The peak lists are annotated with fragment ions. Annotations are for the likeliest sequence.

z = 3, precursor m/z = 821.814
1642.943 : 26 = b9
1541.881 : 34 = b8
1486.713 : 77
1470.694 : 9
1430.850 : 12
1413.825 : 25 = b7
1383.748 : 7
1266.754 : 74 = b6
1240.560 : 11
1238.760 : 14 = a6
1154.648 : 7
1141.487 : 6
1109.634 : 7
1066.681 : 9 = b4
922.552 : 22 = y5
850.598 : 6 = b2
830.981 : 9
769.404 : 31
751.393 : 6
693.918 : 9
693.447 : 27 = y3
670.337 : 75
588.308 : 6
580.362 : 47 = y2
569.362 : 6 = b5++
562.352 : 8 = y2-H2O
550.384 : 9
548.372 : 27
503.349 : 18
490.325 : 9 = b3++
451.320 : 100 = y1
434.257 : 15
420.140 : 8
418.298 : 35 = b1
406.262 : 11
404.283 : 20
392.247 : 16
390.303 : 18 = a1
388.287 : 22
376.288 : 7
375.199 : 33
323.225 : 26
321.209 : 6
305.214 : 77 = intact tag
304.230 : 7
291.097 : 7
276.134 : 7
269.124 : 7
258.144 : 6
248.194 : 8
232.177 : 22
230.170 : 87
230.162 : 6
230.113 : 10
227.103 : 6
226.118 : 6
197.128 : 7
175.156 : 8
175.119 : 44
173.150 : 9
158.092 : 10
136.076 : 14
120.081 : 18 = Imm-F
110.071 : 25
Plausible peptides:
1. [+304.2071]-LK[+304.2071]ESAEFQTQLEK[+304.2071] (confidence 99%)
Modified residues: a TMTpro tag on the N-terminus, a TMTpro tag on K2 and a TMTpro tag on K13
Calculated monoisotopic mass: 2462.4202 Da
Share of listed intensity explained: 41%
Source protein: Nucleoprotein TPR (Tpr, F6ZDS4)
Protein positions: 1068-1080
Organism: Mus musculus

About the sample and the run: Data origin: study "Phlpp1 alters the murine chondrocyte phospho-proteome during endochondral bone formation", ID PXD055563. Derived from Mus musculus. Conditions of this sample: material: chondrocytes; extract: total protein (unenriched); fraction: 08. Proteins were digested with trypsin. The instrument used was Orbitrap Fusion Lumos.